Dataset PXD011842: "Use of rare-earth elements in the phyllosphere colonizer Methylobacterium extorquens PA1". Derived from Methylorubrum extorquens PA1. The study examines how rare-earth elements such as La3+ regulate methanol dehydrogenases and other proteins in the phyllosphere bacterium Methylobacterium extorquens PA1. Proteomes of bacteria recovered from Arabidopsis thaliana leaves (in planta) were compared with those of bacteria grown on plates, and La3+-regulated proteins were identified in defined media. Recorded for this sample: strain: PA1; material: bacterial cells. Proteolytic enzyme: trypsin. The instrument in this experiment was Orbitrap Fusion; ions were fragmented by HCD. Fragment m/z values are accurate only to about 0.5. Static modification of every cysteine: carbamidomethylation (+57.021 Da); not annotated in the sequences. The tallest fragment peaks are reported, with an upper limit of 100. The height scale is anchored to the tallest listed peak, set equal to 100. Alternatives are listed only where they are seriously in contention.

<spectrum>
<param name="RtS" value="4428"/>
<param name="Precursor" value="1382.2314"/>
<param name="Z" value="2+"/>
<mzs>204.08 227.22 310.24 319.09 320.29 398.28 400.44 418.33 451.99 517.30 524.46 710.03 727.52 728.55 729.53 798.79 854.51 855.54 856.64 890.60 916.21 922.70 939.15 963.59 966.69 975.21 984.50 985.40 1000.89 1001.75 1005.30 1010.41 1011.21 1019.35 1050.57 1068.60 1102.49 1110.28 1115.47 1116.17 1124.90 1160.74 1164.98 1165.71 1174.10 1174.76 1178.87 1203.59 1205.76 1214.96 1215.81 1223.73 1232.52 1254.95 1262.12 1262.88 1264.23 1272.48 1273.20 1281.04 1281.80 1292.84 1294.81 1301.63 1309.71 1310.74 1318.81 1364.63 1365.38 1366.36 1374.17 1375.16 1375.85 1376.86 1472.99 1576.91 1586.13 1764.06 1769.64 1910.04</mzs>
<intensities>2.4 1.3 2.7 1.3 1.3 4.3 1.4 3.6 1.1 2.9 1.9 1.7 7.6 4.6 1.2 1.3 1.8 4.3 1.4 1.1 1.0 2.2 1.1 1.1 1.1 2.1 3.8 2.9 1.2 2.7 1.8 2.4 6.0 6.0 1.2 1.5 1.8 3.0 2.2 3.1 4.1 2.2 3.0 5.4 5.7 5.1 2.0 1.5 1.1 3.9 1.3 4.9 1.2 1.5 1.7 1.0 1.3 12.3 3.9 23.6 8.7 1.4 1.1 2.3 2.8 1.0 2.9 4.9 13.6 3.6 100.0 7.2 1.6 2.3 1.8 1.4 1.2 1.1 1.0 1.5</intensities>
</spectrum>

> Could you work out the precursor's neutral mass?
Applying (m/z − 1.00728) × 2 yields 2762.448 Da.

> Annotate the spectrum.
prec-NH3 2+: 1374.17
b24 2+: 1281.04
b24-NH3 2+: 1272.48
y7: 727.52
y23-H2O 2+: 1174.76
y7 isotope: 728.55
y9: 855.54
b3: 398.28
y10: 984.50
y4: 418.33
y5: 517.30
y10 isotope: 985.40
y2: 204.08
y9 isotope: 856.64

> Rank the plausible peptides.
QLRPAWTFSTGLLNGHEGAPLVVDGK, probability 0.99